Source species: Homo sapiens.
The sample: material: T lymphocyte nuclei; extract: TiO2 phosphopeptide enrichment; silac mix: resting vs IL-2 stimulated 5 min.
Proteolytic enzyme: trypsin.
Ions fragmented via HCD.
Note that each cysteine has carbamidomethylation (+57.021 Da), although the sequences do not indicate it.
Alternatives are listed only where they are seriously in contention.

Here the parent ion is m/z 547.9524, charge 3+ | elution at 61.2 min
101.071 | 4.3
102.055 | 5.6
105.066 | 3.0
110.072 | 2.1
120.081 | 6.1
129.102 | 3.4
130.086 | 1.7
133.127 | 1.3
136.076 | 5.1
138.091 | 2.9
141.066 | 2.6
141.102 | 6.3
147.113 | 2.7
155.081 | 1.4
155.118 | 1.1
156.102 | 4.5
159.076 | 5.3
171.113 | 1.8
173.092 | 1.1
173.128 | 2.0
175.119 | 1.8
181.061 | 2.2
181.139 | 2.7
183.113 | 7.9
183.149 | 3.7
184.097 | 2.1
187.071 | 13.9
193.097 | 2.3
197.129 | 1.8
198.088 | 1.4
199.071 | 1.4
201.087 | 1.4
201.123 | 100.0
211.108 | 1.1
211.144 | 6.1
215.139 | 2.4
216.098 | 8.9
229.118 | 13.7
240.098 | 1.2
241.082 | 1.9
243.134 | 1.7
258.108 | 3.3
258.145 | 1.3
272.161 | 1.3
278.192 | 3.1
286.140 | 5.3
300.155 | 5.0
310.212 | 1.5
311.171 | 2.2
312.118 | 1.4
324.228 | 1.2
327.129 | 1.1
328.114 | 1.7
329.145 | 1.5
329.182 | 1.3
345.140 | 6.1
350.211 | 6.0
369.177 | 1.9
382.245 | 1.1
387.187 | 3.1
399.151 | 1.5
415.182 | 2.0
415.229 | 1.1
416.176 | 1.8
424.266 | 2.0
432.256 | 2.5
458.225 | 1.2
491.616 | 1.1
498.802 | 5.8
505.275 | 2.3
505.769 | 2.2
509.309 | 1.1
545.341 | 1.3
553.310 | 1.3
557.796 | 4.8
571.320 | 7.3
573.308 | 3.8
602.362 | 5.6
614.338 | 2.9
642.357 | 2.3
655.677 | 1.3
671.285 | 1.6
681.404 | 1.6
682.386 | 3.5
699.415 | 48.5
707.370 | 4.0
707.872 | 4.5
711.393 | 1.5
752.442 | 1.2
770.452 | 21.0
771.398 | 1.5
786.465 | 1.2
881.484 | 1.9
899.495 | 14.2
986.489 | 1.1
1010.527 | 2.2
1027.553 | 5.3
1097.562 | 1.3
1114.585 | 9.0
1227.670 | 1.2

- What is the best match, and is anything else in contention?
  DLGELSQEAPGLREK - confident, 99%

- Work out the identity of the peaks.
  101.071 immonium Q
102.055 immonium E
129.102 y1-H2O
130.086 y1-NH3
147.113 y1
155.081 internal PG
159.076 internal GE-CO
171.113 internal LG
173.092 internal EA-CO
187.071 internal GE
198.088 internal SQ-H2O
201.087 internal EA
201.123 a2
211.108 b2-H2O
215.139 internal EL-CO
216.098 internal SQ
229.118 b2
240.098 internal QE-H2O
243.134 internal EL
258.108 internal QE
258.145 a3
286.140 b3
300.155 internal LGE
311.171 internal LSQ-H2O
327.129 internal SQE-H2O
329.145 internal QEA
329.182 internal LSQ
345.140 internal SQE
350.211 y6²⁺
387.187 a4
415.182 b4
415.229 y3-NH3
416.176 internal SQEA
424.266 internal PGLR
432.256 y3
458.225 internal ELSQ
505.275 y9-H2O²⁺
505.769 y9-NH3²⁺
545.341 y4
553.310 internal PGLRE
557.796 y10²⁺
602.362 y5
614.338 y11²⁺
681.404 y6-H2O
682.386 y6-NH3
699.415 y6
707.370 y13²⁺
707.872 y13²⁺ isotope
752.442 y7-H2O
770.452 y7
881.484 y8-H2O
899.495 y8
1010.527 y9-NH3
1027.553 y9
1097.562 y10-NH3
1114.585 y10
1227.670 y11

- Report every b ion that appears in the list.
  b2, b3 and b4.